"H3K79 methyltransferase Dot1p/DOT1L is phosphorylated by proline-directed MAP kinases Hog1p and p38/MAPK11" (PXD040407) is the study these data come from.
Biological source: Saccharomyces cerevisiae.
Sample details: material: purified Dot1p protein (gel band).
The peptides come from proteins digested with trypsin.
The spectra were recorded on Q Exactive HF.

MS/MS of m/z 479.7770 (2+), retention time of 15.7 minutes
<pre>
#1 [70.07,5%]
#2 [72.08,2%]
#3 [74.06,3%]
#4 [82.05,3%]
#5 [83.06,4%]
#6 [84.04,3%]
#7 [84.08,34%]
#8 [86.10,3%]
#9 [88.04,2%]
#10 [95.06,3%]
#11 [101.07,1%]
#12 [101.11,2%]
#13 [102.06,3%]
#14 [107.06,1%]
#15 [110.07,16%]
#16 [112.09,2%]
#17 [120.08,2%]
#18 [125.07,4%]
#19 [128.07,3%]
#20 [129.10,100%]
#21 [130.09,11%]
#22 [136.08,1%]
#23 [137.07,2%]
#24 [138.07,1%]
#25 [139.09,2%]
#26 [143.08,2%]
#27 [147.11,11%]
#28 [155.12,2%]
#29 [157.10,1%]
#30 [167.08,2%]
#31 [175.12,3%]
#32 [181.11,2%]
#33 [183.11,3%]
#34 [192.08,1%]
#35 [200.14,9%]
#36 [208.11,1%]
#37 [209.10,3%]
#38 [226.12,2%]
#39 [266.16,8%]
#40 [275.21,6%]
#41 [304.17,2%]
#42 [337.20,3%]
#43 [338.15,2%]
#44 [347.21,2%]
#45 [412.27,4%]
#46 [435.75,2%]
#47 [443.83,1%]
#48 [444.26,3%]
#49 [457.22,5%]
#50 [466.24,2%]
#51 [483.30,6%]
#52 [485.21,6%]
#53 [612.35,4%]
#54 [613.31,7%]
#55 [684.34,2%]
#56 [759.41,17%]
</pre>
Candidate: AKFEAHKK, 0.99
Formula: C44H71N13O11
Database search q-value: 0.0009
Source protein: Myosin tail region-interacting protein MTI1 (BBC1, P47068)
Species: Saccharomyces cerevisiae
Residues whose order the peaks leave open: none
Annotation: 84.04 = Imm-E-H2O | 84.08 = Imm-K-NH3 | 101.11 = Imm-K | 102.06 = Imm-E | 110.07 = Imm-H | 120.08 = Imm-F | 129.10 = y1-H2O | 130.09 = y1-NH3 | 147.11 = y1 | 183.11 = b2-NH3 | 200.14 = b2 | 275.21 = y2 | 337.20 = internal AHK | 338.15 = internal EAH | 347.21 = b3 | 412.27 = y3 | 435.75 = y7-NH3(2+) | 444.26 = y7(2+) | 466.24 = internal EAHK | 483.30 = y4 | 485.21 = internal FEAH | 612.35 = y5 | 684.34 = b6 | 759.41 = y6